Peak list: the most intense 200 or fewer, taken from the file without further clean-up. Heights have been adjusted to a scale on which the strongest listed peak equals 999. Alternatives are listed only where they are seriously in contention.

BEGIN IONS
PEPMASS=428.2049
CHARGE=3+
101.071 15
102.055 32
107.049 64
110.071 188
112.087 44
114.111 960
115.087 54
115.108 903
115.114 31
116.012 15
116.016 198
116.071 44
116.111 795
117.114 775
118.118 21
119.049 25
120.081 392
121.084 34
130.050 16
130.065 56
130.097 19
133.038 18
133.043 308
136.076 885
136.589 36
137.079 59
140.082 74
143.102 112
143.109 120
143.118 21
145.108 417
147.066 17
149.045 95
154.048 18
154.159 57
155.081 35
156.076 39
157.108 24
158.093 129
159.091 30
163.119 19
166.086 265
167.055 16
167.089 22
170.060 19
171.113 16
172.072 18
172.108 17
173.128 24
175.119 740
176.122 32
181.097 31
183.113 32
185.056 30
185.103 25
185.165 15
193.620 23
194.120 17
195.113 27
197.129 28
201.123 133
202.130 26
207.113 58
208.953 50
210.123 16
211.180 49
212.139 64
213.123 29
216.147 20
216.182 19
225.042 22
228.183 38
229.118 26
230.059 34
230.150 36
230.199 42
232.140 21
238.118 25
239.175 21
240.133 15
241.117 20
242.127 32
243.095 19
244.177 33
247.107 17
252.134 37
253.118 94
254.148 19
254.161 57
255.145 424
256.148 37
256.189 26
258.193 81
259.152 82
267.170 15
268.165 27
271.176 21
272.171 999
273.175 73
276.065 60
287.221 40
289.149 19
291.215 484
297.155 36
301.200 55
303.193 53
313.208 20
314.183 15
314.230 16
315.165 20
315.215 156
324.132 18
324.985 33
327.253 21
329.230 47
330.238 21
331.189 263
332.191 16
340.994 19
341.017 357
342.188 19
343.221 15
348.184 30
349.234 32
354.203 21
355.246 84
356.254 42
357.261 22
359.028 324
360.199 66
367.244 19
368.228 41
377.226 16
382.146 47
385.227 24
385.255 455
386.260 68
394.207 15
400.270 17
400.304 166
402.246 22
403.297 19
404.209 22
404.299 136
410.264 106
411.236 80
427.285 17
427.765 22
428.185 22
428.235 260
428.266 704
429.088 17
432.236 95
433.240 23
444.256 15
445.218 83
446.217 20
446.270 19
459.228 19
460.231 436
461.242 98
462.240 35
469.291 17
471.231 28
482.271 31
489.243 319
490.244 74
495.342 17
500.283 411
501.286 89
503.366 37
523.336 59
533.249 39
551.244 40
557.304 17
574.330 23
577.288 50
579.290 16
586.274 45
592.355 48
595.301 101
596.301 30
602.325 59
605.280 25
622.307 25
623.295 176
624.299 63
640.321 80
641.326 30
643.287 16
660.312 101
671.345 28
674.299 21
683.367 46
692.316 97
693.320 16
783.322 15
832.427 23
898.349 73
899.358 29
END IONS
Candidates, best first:
1. [iTRAQ4plex]-WEYC[Carbamidomethyl]DIPR (secure, 99%)
PTMs: an iTRAQ 4-plex tag on the N-terminus and carbamidomethylation on C4
Calculated mass: 1281.5934 Da
Error: -0.4 ppm
Matched intensity: 55%
Bonds covered: 7 of 7
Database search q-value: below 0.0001
Protein's organism: Mus musculus
Order not shown by the fragments: none
Interpreted peaks: 102.055 -> immonium E, 112.087 -> immonium R-NH3, 114.111 -> reporter ion, 115.108 -> reporter ion, 115.114 -> reporter ion, 116.111 -> reporter ion, 117.114 -> reporter ion, 118.118 -> reporter ion isotope, 133.043 -> immonium C(cam), 136.076 -> immonium Y, 136.589 -> y2^2+, 137.079 -> immonium Y isotope, 145.108 -> whole tag, 157.108 -> y1-H2O, 158.093 -> y1-NH3, 159.091 -> immonium W, 175.119 -> y1, 176.122 -> y1 isotope, 201.123 -> DI-CO internal, 229.118 -> DI internal, 254.161 -> y2-H2O, 255.145 -> y2-NH3, 256.148 -> y2-NH3 isotope, 272.171 -> y2, 273.175 -> y2 isotope, 276.065 -> C[Carbamidomethyl]D internal, 303.193 -> a1, 331.189 -> b1, 332.191 -> b1 isotope, 367.244 -> y3-H2O, 368.228 -> y3-NH3, 385.255 -> y3, 386.260 -> y3 isotope, 432.236 -> a2, 433.240 -> a2 isotope, 460.231 -> b2, 482.271 -> y4-H2O, 500.283 -> y4, 501.286 -> y4 isotope, 595.301 -> a3, 596.301 -> a3 isotope, 605.280 -> b3-H2O, 623.295 -> b3, 624.299 -> b3 isotope, 643.287 -> y5-NH3, 660.312 -> y5, 783.322 -> b4, 898.349 -> b5, 899.358 -> b5 isotope

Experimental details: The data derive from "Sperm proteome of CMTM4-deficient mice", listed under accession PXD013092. Material from Mus musculus was analysed. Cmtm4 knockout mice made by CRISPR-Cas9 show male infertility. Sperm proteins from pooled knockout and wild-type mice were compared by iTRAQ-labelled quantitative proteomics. Sample conditions: material: sperm; itraq mix: Cmtm4 knockout and wild type. The proteins underwent trypsin digestion. Instrument used: Q Exactive.